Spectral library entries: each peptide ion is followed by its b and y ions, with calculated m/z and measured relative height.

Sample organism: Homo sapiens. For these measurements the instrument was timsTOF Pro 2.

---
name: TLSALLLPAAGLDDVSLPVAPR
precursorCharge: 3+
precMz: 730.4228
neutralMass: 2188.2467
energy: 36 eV
peaks:
  272.172: 150  # y2
  373.208: 299  # b4
  442.277: 224  # y4
  486.292: 497  # b5
  539.330: 999  # y5
  599.376: 282  # b6
  652.414: 101  # y6
  712.460: 216  # b7
  739.404: 273  # y15²⁺
  739.446: 88  # y7
  838.515: 224  # y8
  953.541: 295  # y9
  1008.609: 172  # b11
  1238.674: 106  # y12
  1477.801: 123  # y15

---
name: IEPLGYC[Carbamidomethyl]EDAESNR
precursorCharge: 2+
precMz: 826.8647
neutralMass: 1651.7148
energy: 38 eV
peaks:
  453.271: 985  # b4
  505.237: 514  # y4
  691.301: 328  # y6
  980.374: 657  # y8
  1143.437: 328  # y9
  1410.595: 628  # y12
  1539.638: 999  # y13

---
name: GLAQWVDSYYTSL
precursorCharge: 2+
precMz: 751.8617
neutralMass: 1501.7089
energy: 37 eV
peaks:
  320.182: 876  # y3
  370.208: 968  # b4
  483.245: 753  # y4
  556.288: 384  # b5
  646.308: 676  # y5
  655.356: 323  # b6
  733.340: 799  # y6
  770.383: 845  # b7
  848.367: 768  # y7
  857.415: 615  # b8
  947.436: 415  # y8
  1020.479: 138  # b9
  1133.515: 999  # y9
  1183.542: 446  # b10
  1284.589: 169  # b11

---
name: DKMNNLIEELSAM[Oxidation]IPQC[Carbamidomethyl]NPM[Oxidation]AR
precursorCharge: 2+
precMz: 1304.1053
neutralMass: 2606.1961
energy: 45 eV
peaks:
  244.129: 900  # b2
  603.255: 851  # b5
  604.287: 432  # y5
  989.429: 734  # y8
  1087.509: 345  # b9
  1102.513: 370  # y9
  1249.549: 290  # y10
  1287.625: 999  # b11
  1505.697: 166  # b13

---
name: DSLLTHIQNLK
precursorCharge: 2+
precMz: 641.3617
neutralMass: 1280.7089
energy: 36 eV
peaks:
  316.150: 999  # b3
  374.240: 693  # y3
  502.298: 902  # y4
  615.382: 290  # y5
  752.441: 370  # y6
  780.425: 733  # b7
  853.489: 725  # y7
  908.484: 508  # b8
  966.573: 274  # y8
  1022.527: 258  # b9

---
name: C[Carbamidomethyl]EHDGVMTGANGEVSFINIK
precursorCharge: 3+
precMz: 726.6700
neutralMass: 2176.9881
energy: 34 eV
peaks:
  290.081: 582  # b2
  374.240: 476  # y3
  427.139: 364  # b3
  465.676: 509  # b8²⁺
  487.324: 450  # y4
  494.187: 761  # b9²⁺
  503.782: 642  # y9²⁺
  529.705: 635  # b10²⁺
  542.166: 377  # b4
  586.727: 476  # b11²⁺
  596.322: 417  # y11²⁺
  599.188: 542  # b5
  615.237: 437  # b12²⁺
  634.392: 430  # y5
  675.357: 457  # y13²⁺
  679.759: 695  # b13²⁺
  698.256: 933  # b6
  721.424: 410  # y6
  772.809: 490  # b15²⁺
  790.411: 291  # y15²⁺
  820.493: 999  # y7
  829.297: 681  # b7
  846.343: 423  # b16²⁺
  930.344: 410  # b8
  949.535: 410  # y8
  987.366: 443  # b9
  1006.557: 582  # y9
  1058.403: 60  # b10
  1120.600: 284  # y10
  1172.446: 271  # b11
  1191.637: 265  # y11
  1229.467: 238  # b12
  1358.510: 172  # b13

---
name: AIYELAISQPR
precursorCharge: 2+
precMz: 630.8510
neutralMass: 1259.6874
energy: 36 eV
peaks:
  272.172: 605  # y2
  348.192: 859  # b3
  400.230: 727  # y3
  477.234: 981  # b4
  487.262: 473  # y4
  590.318: 237  # b5
  600.346: 596  # y5
  661.356: 394  # b6
  671.383: 999  # y6
  774.440: 228  # b7
  784.468: 456  # y7
  913.510: 508  # y8
  1076.573: 526  # y9
  1086.583: 412  # b10
  1189.658: 412  # y10

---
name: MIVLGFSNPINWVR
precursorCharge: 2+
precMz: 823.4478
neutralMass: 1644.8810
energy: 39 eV
peaks:
  245.132: 805  # b2
  344.200: 268  # b3
  460.267: 527  # y3
  514.306: 518  # b5
  574.310: 204  # y4
  661.374: 389  # b6
  748.406: 250  # b7
  784.446: 934  # y6
  862.449: 657  # b8
  898.489: 999  # y7
  959.502: 490  # b9
  985.521: 703  # y8
  1072.586: 278  # b10
  1132.590: 204  # y9
  1189.611: 176  # y10
  1302.695: 518  # y11
  1372.708: 213  # b12

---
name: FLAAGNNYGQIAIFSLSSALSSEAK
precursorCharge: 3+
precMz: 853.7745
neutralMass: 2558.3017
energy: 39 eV
peaks:
  261.160: 479  # b2
  332.197: 454  # b3
  403.234: 537  # b4
  434.225: 446  # y4
  521.257: 644  # y5
  634.341: 751  # y6
  670.359: 429  # y13²⁺
  688.341: 553  # b7
  705.378: 512  # y7
  792.410: 595  # y8
  851.405: 314  # b8
  879.442: 999  # y9
  992.526: 355  # y10
  993.513: 388  # y19²⁺
  1036.485: 405  # b10
  1079.558: 834  # y11
  1114.563: 685  # y22²⁺
  1149.569: 165  # b11
  1220.606: 396  # b12
  1226.626: 339  # y12
  1339.710: 636  # y13